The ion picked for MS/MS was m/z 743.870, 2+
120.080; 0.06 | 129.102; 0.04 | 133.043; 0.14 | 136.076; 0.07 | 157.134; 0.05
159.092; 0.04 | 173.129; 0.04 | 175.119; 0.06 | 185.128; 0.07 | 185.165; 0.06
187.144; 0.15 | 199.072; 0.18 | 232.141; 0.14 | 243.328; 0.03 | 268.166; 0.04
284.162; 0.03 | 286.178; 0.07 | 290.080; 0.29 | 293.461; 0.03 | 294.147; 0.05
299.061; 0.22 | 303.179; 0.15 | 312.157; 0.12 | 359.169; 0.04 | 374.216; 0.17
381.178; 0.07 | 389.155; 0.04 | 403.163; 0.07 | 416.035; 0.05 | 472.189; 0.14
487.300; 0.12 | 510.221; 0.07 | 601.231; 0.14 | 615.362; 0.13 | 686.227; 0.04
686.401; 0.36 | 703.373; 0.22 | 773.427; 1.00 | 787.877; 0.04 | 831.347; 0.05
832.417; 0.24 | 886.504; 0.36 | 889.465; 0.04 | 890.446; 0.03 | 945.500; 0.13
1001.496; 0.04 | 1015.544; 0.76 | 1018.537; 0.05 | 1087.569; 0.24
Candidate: [Gln->pyro-Glu]-QTVC[Carbamidomethyl]ELSAQLAAGR (99%)
Chemical formula: C61H103N19O22S
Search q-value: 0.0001
Protein: Shootin-1-like (LOC113494772, A0A7E5VL72)
Protein positions: 208-221
Observed mass: 1485.725 Da
Residues whose order the peaks leave open: Q1-V3
Labelled peaks: {"175.119": "y1", "232.141": "y2", "303.179": "y3", "374.216": "y4", "487.300": "y5", "615.362": "y6", "686.401": "y7", "773.427": "y8", "886.504": "y9", "1015.544": "y10", "312.157": "b3", "472.189": "b4", "601.231": "b5", "294.147": "b3-H2O", "284.162": "a3", "157.134": "int(LA-CO)", "185.128": "int(LA)", "290.080": "int(C[Carbamidomethyl]E)", "403.163": "int(C[Carbamidomethyl]EL)", "133.043": "imm. C(cam)"}

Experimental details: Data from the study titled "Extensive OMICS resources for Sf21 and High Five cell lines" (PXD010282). The study covers Spodoptera frugiperda and Trichoplusia ni. Sample details: strain: High Five; material: cells; extract: tryptic peptides, high pH reversed-phase prefractionated; method: MaxQuant Andromeda peak list, HCD FTMS. The proteins had been digested by trypsin. Note that fragments of known charge are reported as if singly charged.